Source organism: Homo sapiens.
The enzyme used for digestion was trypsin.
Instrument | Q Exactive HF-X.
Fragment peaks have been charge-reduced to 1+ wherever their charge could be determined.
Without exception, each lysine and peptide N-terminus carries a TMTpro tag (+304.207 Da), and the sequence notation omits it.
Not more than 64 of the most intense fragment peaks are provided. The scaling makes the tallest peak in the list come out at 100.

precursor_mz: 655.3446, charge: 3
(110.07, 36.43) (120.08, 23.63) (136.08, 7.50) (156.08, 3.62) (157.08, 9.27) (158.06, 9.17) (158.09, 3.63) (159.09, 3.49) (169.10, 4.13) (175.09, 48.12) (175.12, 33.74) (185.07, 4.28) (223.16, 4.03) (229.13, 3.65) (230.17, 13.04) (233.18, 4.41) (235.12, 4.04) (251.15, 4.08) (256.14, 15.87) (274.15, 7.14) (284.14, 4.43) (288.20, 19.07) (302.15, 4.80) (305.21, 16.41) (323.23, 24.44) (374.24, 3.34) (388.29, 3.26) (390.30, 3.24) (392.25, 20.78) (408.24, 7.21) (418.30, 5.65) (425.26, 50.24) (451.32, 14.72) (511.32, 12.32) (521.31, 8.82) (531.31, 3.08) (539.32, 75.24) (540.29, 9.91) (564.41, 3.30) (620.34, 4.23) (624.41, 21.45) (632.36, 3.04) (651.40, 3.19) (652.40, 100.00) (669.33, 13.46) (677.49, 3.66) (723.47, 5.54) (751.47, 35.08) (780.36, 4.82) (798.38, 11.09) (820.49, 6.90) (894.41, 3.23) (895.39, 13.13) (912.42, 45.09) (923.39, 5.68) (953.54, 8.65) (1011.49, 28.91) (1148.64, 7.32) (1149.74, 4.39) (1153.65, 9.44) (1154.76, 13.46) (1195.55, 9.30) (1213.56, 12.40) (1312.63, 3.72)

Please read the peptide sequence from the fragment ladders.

Neutral precursor mass: 1963.012 Da, from m/z 655.3446 at charge 3+.

Here is the y series, read from the C-terminus and starting from water plus a proton (19.018):
y1 175.12: +156.10 = R
y2 288.20: +113.08 = L/I
y3 425.26: +137.06 = H
y4 540.29: +115.03 = D
y5 669.33: +129.04 = E
y6 798.38: +129.05 = E
y7 912.42: +114.04 = N
y8 1011.49: +99.07 = V
y 1213.56: +202.07 = maybe A + M, or C + V, or D + S; order not shown
y 1312.63: +99.07 = V
Final y -> MH+: 651.39 = a gap, not read here

Reading the b ions from the N-terminus, with a proton (1.007) as the start:
b1 392.25: +391.24 = S with the terminal +304.21
b2 539.32: +147.07 = F
b3 652.40: +113.08 = L/I
b4 751.47: +99.07 = V
b 953.54: +202.07 = maybe A + M, or C + V, or D + S; order not shown

Result: SFLV<gap 202.07>VNEEDHLR, incomplete where a mass is shown. Any L could be I.

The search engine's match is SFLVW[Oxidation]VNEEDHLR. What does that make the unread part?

202.07 = W[Oxidation] (calculated 202.074)
Whole peptide: calculated 1963.012 Da, measured 1963.012.

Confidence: high, 90%
Annotation: 110.07: H immonium | 120.08: F immonium | 158.09: y1-NH3+ | 159.09: W immonium | 175.12: y1+ | 223.16: int. HL-CO | 251.15: int. HL | 274.15: int. VW[Oxidation]-CO | 288.20: y2+ | 302.15: int. VW[Oxidation] | 305.21: cleaved tag | 392.25: b1+ | 408.24: y3-NH3+ | 425.26: y3+ | 511.32: a2+ | 521.31: b2-H2O+ | 539.32: b2+ | 540.29: y4+ | 624.41: a3+ | 652.40: b3+ | 669.33: y5+ | 723.47: a4+ | 751.47: b4+ | 780.36: y6-H2O+ | 798.38: y6+ | 894.41: y7-H2O+ | 895.39: y7-NH3+ | 912.42: y7+ | 953.54: b5+ | 1011.49: y8+ | 1148.64: b7-H2O+ | 1195.55: y9-H2O+ | 1213.56: y9+ | 1312.63: y10+